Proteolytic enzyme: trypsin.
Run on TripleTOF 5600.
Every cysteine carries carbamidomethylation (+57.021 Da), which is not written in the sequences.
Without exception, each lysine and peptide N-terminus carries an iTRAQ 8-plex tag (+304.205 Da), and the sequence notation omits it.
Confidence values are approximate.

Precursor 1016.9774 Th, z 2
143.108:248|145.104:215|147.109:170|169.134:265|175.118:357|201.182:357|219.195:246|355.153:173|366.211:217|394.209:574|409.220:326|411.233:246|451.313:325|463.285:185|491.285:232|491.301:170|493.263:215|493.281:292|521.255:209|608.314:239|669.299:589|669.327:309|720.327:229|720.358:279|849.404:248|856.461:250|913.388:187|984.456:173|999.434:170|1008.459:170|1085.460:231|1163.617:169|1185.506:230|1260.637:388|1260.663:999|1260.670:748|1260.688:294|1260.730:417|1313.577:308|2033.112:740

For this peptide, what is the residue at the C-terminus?
Arginine, written R.

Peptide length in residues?
Residues: 14.

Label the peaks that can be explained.
669.299 (y5+), 175.118 (y1+), 409.220 (y3+), 1313.577 (y11+), 720.358 (b3+), 849.404 (b4+), 491.285 (b1+), 1085.460 (y9+), 913.388 (y7+), 1008.459 (prec-NH3++)

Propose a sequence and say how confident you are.
WNDEVTAEDMEAYR (prob. 99%)

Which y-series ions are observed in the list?
y1, y3, y5, y7, y9 and y11.

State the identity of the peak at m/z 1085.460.
m/z 1085.460 is due to y9+, that is, the last 9 residues (TAEDMEAYR), charge 1+.

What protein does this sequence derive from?
Pre-mRNA-splicing factor SLU7 (Ahy_B05g074356, A0A444YYN1), residues 507 to 520 (other genes whose proteins hold it: 1).

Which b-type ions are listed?
b1, b3 and b4.